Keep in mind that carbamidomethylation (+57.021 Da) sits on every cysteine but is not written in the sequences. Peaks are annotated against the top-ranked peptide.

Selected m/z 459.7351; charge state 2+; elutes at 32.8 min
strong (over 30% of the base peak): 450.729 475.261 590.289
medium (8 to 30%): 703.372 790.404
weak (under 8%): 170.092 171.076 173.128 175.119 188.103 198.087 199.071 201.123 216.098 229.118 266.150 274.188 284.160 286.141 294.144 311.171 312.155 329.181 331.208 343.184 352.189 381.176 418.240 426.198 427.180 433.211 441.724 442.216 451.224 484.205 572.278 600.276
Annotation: {"y1": 175.12, "y2": 274.19, "y3": 331.21, "y4": 418.24, "y5": 475.26, "y6": 590.29, "y7": 703.37, "y7++": 352.19, "y8": 790.40, "b2": 216.10, "b3": 329.18, "y6-H2O": 572.28, "y7-H2O++": 343.18, "b2-H2O": 198.09, "b2-NH3": 199.07, "b3-H2O": 311.17, "b3-NH3": 312.16, "b4-H2O": 426.20, "b4-NH3": 427.18, "b5-NH3": 484.21, "a2": 188.10, "precursor-H2O++": 450.73, "precursor-NH3++": 451.22, "int(SL-CO)": 173.13, "int(SL)": 201.12, "int(LD)": 229.12, "int(LDG)": 286.14}
Putative peptide: QSLDGSGVR
Est. probability: 99%
Chemical formula: C36H63N13O15 | Error: -1.1 ppm | Matched intensity: 91% | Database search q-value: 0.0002 | Protein's organism: Schizosaccharomyces pombe | Measured neutral mass: 917.456 Da | Residues whose order the peaks leave open: none

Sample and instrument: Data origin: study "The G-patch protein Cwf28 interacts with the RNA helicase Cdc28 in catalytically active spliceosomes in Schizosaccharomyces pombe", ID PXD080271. Species: Schizosaccharomyces pombe. Experimental condition: strain: h- cwf28-TAP::KanMX4; genotype: Cwf28 C-terminally TAP-tagged; material: tandem affinity purification eluate from cells; treatment: bait: Cwf28-TAP; medium: YE + 5S, 32 °C; extract: tandem affinity purification, tryptic digest. The enzyme used for digestion was trypsin. The mass spectrometer used was LTQ Orbitrap Elite, with HCD as the fragmentation method.